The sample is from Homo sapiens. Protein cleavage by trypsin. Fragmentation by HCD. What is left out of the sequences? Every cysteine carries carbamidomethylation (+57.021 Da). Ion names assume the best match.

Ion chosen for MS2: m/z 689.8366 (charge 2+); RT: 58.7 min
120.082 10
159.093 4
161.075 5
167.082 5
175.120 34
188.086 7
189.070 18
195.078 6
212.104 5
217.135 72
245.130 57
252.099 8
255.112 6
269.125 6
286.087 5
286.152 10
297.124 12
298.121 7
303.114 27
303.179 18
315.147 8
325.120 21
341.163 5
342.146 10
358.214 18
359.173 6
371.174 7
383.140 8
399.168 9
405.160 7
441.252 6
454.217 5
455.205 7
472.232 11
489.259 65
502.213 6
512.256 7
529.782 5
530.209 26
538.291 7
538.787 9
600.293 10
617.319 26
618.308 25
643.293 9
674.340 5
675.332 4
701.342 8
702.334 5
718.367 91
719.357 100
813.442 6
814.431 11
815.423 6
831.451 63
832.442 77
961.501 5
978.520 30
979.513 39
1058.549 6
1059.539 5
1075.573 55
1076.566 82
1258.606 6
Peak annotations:
ion	m/z
y1 +R	175.12
y2 +Q	303.18
y3 +W	489.26
y4 +Q[Deamidated]	618.31
y5 +T	719.36
y6 +L	832.44
y7 +F	979.51
y8 +P	1076.57
y8^2	538.79
b2 +MG	189.07
b3 +N	303.11
y2-17	286.15
y3-17	472.23
y4-18	600.29
y5-18	701.34
y5-17	702.33
y6-18	814.43
y7-18	961.50
y8-18	1058.55
y8-17	1059.54
y8-18^2	529.78
b3-17	286.09
b4-17	383.14
b5-17	530.21
b6-17	643.29
a2	161.08
internal-NP	212.10
internal-PF-28	217.14
internal-PF	245.13
internal-WQ	315.15
internal-PFL	358.21
internal-NPF	359.17
imm(F)	120.08
imm(W)	159.09
ID: MGNPFLTQ[Deamidated]WQR, probability 99%
Chemical formula: C62H91N17O17S
Calculated mass: 1377.6500 Da
Precursor mass error: +6.3 ppm
Share of listed intensity explained: 64%
Bond coverage: 9 of 10
Source protein: Beta-adrenergic receptor kinase 1 (GRK2, P25098)
Position in protein: 568-578
Organism: Homo sapiens
Precursor neutral mass: 1377.659 Da